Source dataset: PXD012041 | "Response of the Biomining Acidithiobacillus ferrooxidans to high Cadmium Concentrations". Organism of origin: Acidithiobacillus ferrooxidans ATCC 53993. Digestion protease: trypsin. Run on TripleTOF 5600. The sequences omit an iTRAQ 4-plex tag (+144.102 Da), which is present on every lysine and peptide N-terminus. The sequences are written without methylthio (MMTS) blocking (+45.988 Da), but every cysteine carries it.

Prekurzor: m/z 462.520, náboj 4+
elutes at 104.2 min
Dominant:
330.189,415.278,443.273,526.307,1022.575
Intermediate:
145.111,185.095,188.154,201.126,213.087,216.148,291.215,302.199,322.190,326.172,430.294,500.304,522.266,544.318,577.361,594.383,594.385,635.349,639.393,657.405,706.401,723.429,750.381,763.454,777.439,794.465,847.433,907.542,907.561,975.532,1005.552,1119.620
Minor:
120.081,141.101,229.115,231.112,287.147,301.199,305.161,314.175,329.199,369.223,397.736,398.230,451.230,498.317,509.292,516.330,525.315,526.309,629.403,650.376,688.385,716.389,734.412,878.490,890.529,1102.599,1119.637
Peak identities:
291.215 → y1+ +K
594.385 → y3+ +FR
723.429 → y4+ +E
794.465 → y5+ +A
397.736 → y5++
907.542 → y6+ +I
1022.575 → y7+ +D
1119.620 → y8+ +P
216.148 → b1+ +A
330.189 → b2+ +N
443.273 → b3+ +L
544.318 → b4+ +T
657.405 → b5+ +L
430.294 → y2-NH3+
577.361 → y3-NH3+
706.401 → y4-NH3+
777.439 → y5-NH3+
890.529 → y6-NH3+
1005.552 → y7-NH3+
1102.599 → y8-NH3+
526.309 → b4-H2O+
639.393 → b5-H2O+
188.154 → a1+
302.199 → a2+
415.278 → a3+
516.330 → a4+
213.087 → internal PD
326.172 → internal PDI
120.081 → imm(F)
145.111 → intact tag
Best match: ANLTLAPDIAEFRK (almost certain)
Formula: C78[13C]6H139N21[15N]2O23 | Share of listed intensity explained: 64% | Bond coverage: 12 of 13 | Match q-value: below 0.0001 | Protein's organism: Acidithiobacillus ferrooxidans